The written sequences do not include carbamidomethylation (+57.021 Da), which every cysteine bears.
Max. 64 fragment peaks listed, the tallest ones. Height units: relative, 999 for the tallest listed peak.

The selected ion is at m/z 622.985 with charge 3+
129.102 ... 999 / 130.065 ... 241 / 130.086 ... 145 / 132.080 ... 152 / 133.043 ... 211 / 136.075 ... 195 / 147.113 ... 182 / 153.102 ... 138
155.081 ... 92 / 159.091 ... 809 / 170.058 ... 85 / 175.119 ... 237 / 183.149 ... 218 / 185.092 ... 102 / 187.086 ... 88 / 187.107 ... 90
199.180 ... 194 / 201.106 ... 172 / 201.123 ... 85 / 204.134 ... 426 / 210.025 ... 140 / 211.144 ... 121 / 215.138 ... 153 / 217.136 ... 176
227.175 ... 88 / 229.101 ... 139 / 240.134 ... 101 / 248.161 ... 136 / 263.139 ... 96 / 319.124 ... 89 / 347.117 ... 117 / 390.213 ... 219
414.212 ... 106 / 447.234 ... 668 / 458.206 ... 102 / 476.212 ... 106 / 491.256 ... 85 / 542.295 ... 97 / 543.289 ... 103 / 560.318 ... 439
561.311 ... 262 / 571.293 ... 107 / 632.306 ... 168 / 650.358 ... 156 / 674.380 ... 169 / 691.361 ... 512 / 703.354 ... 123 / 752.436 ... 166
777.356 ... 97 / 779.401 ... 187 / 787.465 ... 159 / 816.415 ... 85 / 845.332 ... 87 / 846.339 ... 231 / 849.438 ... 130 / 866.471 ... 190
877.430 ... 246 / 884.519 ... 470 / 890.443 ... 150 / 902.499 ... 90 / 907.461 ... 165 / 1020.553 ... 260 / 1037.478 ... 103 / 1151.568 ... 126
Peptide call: LKPSFGSLCWMIGWGK
Est. probability: 0.99
PTMs: only the fixed ones
Chemical formula: C88H131N21O20S2
Calculated monoisotopic mass: 1865.9321 Da
Intensity explained: 42%
Labelled peaks: y1 147.11, y2 204.13, y3 390.21, y4 447.23, y5 560.32, y6 691.36, y7 877.43, y1-18 129.10, y1-17 130.09, y2-17 187.11, y5-17 543.29, int IGWG 414.21, int PSFGS 476.21, imm C(cam) 133.04, imm W 159.09

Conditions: Origin (species): Ovis aries. Recorded for this sample: strain: hair sheep. The sample was digested using trypsin. The mass spectrometer was Q Exactive Plus.